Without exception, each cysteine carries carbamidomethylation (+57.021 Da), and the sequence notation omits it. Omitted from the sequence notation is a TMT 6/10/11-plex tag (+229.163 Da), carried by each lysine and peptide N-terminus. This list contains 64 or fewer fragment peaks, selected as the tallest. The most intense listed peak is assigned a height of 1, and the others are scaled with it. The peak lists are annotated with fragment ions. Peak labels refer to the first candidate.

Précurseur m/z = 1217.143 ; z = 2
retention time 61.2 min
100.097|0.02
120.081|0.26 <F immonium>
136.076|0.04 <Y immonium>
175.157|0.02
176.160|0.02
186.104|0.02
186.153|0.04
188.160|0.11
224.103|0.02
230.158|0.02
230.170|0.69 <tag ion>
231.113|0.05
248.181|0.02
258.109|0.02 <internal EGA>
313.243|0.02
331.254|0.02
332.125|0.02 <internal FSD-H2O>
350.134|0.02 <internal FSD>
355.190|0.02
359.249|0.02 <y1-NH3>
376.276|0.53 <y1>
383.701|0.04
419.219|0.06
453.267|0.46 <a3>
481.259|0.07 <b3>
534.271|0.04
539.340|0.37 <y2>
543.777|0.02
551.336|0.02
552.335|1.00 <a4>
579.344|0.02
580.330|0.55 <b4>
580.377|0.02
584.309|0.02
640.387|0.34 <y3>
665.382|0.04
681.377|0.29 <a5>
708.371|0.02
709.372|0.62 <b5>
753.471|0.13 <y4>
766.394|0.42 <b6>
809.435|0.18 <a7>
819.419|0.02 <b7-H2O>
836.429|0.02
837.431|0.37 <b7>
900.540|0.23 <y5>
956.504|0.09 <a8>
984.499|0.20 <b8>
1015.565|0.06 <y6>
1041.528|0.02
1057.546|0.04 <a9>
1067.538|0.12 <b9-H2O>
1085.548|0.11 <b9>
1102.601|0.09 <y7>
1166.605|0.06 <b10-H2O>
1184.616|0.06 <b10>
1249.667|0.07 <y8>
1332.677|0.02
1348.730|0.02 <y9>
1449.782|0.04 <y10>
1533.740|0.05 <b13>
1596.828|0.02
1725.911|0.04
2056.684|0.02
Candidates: {"N[-17.0265]GPVEGAFTVFSDFLTYK": "70%"}

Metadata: Species sampled: Mus musculus. Recorded for this sample: strain: C57BL/6 background; material: tibialis anterior muscle; health: mixed: healthy and Duchenne muscular dystrophy models; multiplexed genotypes: wild type, mdx, mdx52 (3 mice each); fraction: IEF fraction 39. Proteolysis: trypsin. The measurements used Q Exactive as the mass spectrometer and HCD for fragmentation.